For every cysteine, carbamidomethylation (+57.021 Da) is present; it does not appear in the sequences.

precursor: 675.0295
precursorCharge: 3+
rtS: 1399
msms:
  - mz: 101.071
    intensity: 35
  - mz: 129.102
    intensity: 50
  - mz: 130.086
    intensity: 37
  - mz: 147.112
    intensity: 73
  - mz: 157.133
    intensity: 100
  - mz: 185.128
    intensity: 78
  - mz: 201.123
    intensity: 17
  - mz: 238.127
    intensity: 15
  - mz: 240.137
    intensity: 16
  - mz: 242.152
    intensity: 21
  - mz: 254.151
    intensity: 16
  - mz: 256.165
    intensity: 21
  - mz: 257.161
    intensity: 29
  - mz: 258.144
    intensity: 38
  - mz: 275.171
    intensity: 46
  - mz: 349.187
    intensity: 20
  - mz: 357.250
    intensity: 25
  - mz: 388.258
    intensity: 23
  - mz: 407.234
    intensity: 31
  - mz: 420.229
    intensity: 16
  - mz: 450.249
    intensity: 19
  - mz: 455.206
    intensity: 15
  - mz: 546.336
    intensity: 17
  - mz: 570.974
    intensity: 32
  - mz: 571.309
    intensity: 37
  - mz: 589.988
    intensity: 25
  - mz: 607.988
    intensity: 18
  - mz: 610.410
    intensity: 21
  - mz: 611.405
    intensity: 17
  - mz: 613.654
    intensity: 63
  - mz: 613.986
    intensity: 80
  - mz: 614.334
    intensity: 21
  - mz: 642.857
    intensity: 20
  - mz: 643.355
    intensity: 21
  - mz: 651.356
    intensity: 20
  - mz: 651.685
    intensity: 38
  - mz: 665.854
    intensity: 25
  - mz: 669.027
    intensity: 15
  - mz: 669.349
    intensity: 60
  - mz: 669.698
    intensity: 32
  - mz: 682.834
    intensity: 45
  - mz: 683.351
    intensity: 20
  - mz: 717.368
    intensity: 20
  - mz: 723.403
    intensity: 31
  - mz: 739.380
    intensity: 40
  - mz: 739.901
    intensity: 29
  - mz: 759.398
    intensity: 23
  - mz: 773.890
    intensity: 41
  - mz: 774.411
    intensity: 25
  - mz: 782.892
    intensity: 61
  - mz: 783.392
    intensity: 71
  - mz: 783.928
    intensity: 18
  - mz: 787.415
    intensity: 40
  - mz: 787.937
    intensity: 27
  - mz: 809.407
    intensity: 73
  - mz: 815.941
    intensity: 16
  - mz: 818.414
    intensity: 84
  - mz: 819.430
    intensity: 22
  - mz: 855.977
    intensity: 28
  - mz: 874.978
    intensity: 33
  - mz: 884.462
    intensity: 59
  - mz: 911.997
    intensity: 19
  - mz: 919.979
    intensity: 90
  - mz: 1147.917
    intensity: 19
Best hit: ALAGHQGRTTQQDLSALQK (firm)
Modifications: none
Elemental formula: C84H143N29O29
Theoretical neutral mass: 2022.0606 Da
Precursor error: +3.0 ppm
Share of listed intensity explained: 66%
Bonds covered: 10 of 18
From protein: Microtubule-actin cross-linking factor 1, isoforms 1/2/3/4/5 (MACF1, Q9UPN3)
Stretches of unproven order: A1-L2, G4-H5, G7-D13
Ion assignments: Imm-Q 101.071, y1-H2O 129.102, y1-NH3 130.086, y1 147.112, a2 157.133, b2 185.128, int LS 201.123, int LQ 242.152, b3 256.165, y2-H2O 257.161, y2-NH3 258.144, y2 275.171, y3 388.258, b5 450.249, y17^3+ 613.654, y17^3+ iso1 613.986, precursor-H2O^3+ 669.027, precursor-NH3^3+ 669.349, b13^2+ 682.834, y13^2+ 723.403, b14^2+ 739.380, b15-H2O^2+ 773.890, b8-NH3 774.411, b15^2+ 782.892, b15^2+ iso1 783.392, y14^2+ 787.415, b16-H2O^2+ 809.407, b16^2+ 818.414, y16^2+ 884.462, y17^2+ 919.979

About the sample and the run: The sample was sourced from Homo sapiens. For digestion, trypsin was used. Fragmentation by HCD.